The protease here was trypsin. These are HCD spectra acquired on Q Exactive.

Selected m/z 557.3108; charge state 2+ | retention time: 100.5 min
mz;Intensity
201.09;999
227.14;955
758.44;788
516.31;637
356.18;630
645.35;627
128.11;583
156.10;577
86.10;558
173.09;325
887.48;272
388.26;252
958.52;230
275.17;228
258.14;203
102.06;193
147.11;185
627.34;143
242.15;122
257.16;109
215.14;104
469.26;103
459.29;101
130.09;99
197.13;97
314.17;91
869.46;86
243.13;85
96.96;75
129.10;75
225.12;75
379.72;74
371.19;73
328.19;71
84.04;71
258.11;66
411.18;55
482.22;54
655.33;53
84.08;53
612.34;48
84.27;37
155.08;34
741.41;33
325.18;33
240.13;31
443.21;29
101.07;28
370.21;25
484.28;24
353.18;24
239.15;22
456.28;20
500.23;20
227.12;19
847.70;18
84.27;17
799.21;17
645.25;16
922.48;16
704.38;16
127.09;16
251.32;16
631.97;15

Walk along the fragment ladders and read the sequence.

The precursor m/z of 557.3108 at charge 2+ translates to a neutral mass of 1112.607 Da.

y ions: C-terminus first, starting mass water plus a proton (19.018):
y1 147.11: +128.09 = K
y2 275.17: +128.06 = Q
y3 388.26: +113.09 = L/I
y4 459.29: +71.03 = A
y5 516.31: +57.02 = G
y6 645.35: +129.04 = E
y7 758.44: +113.09 = L/I
y8 887.48: +129.04 = E
y9 958.52: +71.04 = A
From: last y ion; to: whole peptide (MH+); difference: 155.09 = L/I with the terminal +42.01

Stepping through the b ions from the N-terminus, beginning from a proton (1.007):
b1 156.10: +155.09 = L/I with the terminal +42.01
b2 227.14: +71.04 = A
b3 356.18: +129.04 = E
b4 469.26: +113.08 = L/I
b? 655.33: +186.07 = maybe W, or A + D, or E + G; order not shown

Matched to [Acetyl]-LAELEGALQK, 1112.608 Da calc. Caveat: nothing in these steps tells L from I.

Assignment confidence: 0.90
Peak identities:
  201.09 internal-AE
  227.14 b2
  758.44 y7
  516.31 y5
  356.18 b3
  645.35 y6
  128.11 a1
  156.10 b1
  86.10 imm(L/I)
  173.09 internal-AE-CO
  887.48 y8
  388.26 y3
  958.52 y9
  275.17 y2
  258.14 y2-NH3
  102.06 imm(E)
  147.11 y1
  627.34 y6-H2O
  242.15 internal-LQ
  257.16 y2-H2O
  215.14 internal-EL-CO
  469.26 b4
  459.29 y4
  130.09 y1-NH3
  314.17 internal-AEL
  869.46 y8-H2O
  243.13 internal-EL
  129.10 y1-H2O
  225.12 internal-EL-H2O
  379.72 y7++
  371.19 internal-LEGA
  328.19 a3
  84.04 imm(E-H2O)
  258.11 internal-EGA
  655.33 b6
  84.08 imm(K-NH3)
  741.41 y7-NH3
  443.21 internal-AELE
  101.07 imm(Q)
  370.21 internal-GALQ